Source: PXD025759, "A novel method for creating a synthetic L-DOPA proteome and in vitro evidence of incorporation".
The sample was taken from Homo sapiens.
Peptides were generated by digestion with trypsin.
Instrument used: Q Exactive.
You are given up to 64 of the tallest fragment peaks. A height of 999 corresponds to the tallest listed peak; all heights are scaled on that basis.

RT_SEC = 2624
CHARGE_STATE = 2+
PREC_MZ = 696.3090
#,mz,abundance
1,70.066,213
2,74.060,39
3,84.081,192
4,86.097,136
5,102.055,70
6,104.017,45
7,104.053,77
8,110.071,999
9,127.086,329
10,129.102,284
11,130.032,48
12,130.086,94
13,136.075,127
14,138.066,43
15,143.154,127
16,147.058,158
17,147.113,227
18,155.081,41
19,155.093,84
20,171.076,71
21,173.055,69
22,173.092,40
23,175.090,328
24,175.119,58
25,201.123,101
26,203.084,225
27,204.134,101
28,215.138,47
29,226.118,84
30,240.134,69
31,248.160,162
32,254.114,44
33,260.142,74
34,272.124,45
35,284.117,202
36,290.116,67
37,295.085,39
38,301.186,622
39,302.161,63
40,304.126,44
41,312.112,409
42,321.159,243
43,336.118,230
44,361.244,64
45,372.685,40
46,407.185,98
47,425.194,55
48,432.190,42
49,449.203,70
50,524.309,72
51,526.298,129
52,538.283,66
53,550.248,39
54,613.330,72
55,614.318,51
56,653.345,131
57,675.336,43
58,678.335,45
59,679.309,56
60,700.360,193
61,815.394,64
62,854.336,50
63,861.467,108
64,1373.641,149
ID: HC[Propionamide]LLTC[Propionamide]EEC[Propionamide]K
How sure: 0.99
Formula: C56H94N16O19S3
Precursor error: -0.6 ppm
Share of listed intensity explained: 37%
Bonds covered: 5 of 9
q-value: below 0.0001
Protein: OCIA domain-containing protein 2 (OCIAD2, Q56VL3)
Species: Homo sapiens
Neutral mass: 1390.603 Da
Residues the ladder does not order: H1-C2, T5-E8
Marked peaks: 147.113 [y1] | 321.159 [y2] | 854.336 [y6] | 312.112 [b2] | 425.194 [b3] | 538.283 [b4] | 129.102 [y1-H2O] | 130.086 [y1-NH3] | 432.190 [y3-H2O] | 284.117 [a2] | 74.060 [Imm-T] | 84.081 [Imm-K-NH3] | 86.097 [Imm-L/I] | 102.055 [Imm-E] | 110.071 [Imm-H]
Looks chimeric with: AMSTTSISSPQPGK (2+), giving 203.084 [b2] | 204.134 [y2] | 290.116 [b3] | 301.186 [y3] | 526.298 [y5] | 613.330 [y6] | 700.360 [y7]